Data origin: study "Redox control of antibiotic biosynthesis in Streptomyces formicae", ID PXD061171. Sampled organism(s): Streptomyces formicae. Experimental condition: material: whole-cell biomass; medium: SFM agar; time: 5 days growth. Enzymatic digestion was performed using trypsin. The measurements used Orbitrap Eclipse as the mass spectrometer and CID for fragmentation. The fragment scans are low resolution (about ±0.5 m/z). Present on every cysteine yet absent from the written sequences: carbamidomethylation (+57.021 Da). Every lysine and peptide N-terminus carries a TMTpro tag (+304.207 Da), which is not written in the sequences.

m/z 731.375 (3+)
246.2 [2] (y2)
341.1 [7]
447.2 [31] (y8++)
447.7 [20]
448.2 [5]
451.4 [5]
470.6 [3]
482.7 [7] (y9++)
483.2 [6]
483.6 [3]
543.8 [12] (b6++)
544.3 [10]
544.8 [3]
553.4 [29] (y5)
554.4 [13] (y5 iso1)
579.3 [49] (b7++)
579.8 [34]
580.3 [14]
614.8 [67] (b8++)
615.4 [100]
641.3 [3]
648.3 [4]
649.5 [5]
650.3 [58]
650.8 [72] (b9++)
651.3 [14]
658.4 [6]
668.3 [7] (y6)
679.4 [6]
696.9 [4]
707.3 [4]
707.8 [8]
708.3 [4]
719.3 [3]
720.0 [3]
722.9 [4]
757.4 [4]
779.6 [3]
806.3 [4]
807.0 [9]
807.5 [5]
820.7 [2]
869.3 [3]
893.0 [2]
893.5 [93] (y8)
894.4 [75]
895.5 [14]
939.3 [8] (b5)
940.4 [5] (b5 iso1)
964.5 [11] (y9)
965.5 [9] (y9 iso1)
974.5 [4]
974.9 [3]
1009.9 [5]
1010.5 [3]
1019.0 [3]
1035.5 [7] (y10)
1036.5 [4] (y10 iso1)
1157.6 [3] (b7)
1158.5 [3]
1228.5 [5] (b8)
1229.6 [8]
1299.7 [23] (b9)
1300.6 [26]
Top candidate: DWDAFFAAAPQDPPLAR
Estimated confidence: good
Chemical formula: C96[13C]7H147N23[15N]2O28 | Bonds covered: 8 of 16 | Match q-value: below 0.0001 | Order taken from the database: D1-F5, P10-Q11, P13-L15, A16-R17